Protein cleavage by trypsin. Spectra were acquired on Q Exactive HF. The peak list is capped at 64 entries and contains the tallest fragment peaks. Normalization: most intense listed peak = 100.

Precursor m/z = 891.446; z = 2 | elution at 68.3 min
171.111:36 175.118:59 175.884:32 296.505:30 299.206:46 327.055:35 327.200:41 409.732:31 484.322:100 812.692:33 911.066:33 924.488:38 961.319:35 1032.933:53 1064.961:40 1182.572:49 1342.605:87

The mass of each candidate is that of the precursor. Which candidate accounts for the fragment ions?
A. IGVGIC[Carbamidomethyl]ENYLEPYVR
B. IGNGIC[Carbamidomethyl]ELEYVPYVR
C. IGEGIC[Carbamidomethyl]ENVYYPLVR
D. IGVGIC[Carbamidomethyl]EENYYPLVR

It's D: IGVGIC[Carbamidomethyl]EENYYPLVR. Matched b and y ions per candidate: 5 for A, 2 for B, 3 for C and 7 for D.

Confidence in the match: 99%
Peaks accounted for: b2+ 171.111; y1+ 175.118; a4+ 299.206; b4+ 327.200; y4+ 484.322; y7+ 924.488; y9+ 1182.572; y10+ 1342.605